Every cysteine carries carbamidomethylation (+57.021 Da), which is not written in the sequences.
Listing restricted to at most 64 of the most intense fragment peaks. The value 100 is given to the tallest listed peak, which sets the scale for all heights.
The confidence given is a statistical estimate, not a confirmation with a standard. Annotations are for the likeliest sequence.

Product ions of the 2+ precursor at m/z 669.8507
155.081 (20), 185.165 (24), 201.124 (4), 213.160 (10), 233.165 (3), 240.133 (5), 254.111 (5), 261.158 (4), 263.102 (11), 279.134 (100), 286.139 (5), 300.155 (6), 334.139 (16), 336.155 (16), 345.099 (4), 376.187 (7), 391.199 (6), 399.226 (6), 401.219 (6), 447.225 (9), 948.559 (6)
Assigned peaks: 279.134 is y_2 +PY, 336.155 is y_3 +G, 213.160 is b_2 +VL, 185.165 is a_2, 155.081 is internal GP, 201.124 is internal LS, 233.165 is internal LF-CO, 261.158 is internal LF, 263.102 is internal FD, 300.155 is internal DAL, 334.139 is internal FDA, 376.187 is internal LFD, 447.225 is internal LFDA
Suggested sequence: VLFDALSGVTGPY
Estimated probability: 0.75
Measured neutral mass: 1337.687 Da

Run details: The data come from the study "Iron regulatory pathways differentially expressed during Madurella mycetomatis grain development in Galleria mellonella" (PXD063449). Sample origin: Madurella mycetomatis. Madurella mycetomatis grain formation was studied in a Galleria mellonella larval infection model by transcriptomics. Recorded for this sample: strain: MM55; material: mycelia; treatment: iron limitation; time: 7 days; medium: iron-deplete yeast nitrogen base with glucose and glutamine, pH 6.5; extract: SDS lysate, FASP tryptic digest. The protease here was trypsin. Instrument and fragmentation method: Q Exactive, HCD.